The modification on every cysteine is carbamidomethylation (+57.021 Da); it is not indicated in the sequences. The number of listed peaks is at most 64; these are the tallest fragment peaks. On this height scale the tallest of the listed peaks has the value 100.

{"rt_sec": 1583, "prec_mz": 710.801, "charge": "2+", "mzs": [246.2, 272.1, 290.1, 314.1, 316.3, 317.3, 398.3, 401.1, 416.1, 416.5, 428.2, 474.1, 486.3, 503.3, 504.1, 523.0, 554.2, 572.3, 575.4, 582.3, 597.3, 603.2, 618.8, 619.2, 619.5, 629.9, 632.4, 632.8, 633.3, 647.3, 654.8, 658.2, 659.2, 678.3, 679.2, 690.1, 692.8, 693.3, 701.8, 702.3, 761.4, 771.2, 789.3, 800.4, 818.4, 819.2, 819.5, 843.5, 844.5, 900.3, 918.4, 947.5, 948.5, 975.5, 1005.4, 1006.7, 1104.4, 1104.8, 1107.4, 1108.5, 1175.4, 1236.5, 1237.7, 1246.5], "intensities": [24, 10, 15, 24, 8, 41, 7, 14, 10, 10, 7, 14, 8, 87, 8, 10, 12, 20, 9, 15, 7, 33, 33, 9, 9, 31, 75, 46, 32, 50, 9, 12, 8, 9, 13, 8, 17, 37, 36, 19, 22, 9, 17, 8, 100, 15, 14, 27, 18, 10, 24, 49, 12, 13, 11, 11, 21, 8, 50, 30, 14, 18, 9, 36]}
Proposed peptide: LAECEGEEGEAAR
Assignment confidence: 99%
PTMs: only the fixed ones
Calculated monoisotopic mass: 1419.5936 Da
Share of listed intensity explained: 59%
Backbone bonds with an ion: 11 of 12
Precursor neutral mass: 1419.587 Da
Stretches of unproven order: L1-A2
What each peak is: 246.2: y2; 314.1: b3; 317.3: y3; 428.2: y4-H2O; 474.1: b4 or y9++; 486.3: y5-NH3; 503.3: y5; 504.1: y5 isotope; 554.2: y10++; 603.2: b5; 618.8: y11++; 632.4: y6; 701.8: parent-H2O++; 761.4: y7; 789.3: b7; 800.4: y8-H2O; 818.4: y8; 900.3: b8-H2O; 918.4: b8; 947.5: y9; 948.5: y9 isotope; 975.5: b9; 1104.4: b10; 1107.4: y10; 1108.5: y10 isotope; 1175.4: b11; 1236.5: y11; 1246.5: b12

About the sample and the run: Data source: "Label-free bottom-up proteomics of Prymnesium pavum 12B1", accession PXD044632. The sample was obtained from Prymnesium parvum. Sample conditions: strain: 12B1; material: lyophilized cell pellet; extract: tryptic peptides (urea/SDS lysate). Digestion of the proteins employed trypsin. The instrument in this experiment was Orbitrap Fusion; ions were fragmented by CID. The fragment scans are low resolution (about ±0.5 m/z).